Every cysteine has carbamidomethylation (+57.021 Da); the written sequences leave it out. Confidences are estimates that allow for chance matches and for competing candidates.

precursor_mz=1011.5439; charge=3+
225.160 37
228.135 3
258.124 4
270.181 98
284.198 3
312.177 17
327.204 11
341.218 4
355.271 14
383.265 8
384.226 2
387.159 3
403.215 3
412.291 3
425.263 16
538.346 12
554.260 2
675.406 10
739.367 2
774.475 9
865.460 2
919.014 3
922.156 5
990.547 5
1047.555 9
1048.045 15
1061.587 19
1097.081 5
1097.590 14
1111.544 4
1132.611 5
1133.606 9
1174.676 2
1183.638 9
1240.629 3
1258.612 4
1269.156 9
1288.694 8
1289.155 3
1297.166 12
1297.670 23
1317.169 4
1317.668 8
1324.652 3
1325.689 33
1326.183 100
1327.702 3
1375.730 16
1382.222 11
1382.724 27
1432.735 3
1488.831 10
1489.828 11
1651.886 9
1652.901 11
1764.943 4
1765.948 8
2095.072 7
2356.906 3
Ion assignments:
312.177	y2 +HR
425.263	y3 +I
538.346	y4 +L
675.406	y5 +H
774.475	y6 +V
990.547	y8 +SE
1061.587	y9 +A
1174.676	y10 +I
1288.694	y11 +N
1375.730	y12 +S
1488.831	y13 +L
1651.886	y14 +Y
1047.555	y18++
1097.081	y19++ +V
1132.611	y20++ +A
1297.166	y24++
1325.689	y25++ +G
1382.222	y26++ +I
270.181	b3 +VAV
383.265	b4 +I
1317.169	y25-NH3++
355.271	a4
228.135	internal-NI
284.198	internal-AVI
327.204	internal-VIGG
341.218	internal-AVIG
1297.670	y24++ isotope
1317.668	y25-NH3++ isotope
1326.183	y25++ isotope
1382.724	y26++ isotope
1489.828	y13 isotope
1652.901	y14 isotope
Call: VAVIGGGNTAVEEALYLSNIASEVHLIHR, 0.99
Modified residues: none; Calculated monoisotopic mass: 3031.6091 Da; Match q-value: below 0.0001; Stretches of unproven order: V1-V3, G6-T9, E12-L15, S22-E23, H28-R29

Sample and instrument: The sample was sourced from Escherichia coli. The sample: strain: K-12; material: cell pellet; medium: M9 minimal medium with glucose. Enzyme: trypsin. Tandem mass spectra were obtained on Q Exactive Plus by means of HCD fragmentation.